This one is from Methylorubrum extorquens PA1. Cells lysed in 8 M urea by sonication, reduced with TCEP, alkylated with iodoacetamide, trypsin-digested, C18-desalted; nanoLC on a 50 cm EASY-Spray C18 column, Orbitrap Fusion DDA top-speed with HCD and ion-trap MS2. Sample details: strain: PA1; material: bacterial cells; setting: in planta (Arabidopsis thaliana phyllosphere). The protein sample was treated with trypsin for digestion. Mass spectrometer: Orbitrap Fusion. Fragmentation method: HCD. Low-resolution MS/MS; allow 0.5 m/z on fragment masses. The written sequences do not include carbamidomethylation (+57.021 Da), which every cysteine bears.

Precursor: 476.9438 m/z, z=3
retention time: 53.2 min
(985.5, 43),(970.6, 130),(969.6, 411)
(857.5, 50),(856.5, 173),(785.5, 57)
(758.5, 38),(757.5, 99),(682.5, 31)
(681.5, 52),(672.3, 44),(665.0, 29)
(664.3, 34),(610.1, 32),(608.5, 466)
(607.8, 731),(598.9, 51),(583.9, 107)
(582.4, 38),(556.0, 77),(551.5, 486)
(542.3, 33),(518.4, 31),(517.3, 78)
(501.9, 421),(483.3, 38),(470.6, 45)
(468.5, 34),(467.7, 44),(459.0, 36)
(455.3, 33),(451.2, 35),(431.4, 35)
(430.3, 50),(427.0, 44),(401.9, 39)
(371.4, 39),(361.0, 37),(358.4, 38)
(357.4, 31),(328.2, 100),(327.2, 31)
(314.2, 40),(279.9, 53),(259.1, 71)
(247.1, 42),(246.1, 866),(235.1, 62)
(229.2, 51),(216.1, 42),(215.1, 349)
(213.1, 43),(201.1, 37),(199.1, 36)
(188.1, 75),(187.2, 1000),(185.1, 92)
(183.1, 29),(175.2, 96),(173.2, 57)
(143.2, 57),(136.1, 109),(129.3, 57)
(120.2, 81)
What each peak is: y1 +R 175.2 | y2 +A 246.1 | y4 +RD 517.3 | y8²⁺ 451.2 | y9²⁺ +T 501.9 | y10²⁺ +V 551.5 | y11²⁺ +L 607.8 | b2 +TL 215.1 | b3 +L 328.2 | b6²⁺ +VTV 314.2 | y6-NH3 672.3 | y9-NH3 985.5 | a2 187.2 | y4 isotope 518.4
Top hit: TLLVTVIGDRDAR 0.99
Theoretical neutral mass: 1427.8096 Da; Error: -0.0 ppm; Matched intensity: 55%; Bonds covered: 8 of 12; Measured neutral mass: 1427.810 Da; Order not fixed by the main ion series: T1-L2, I7-D9, R10-D11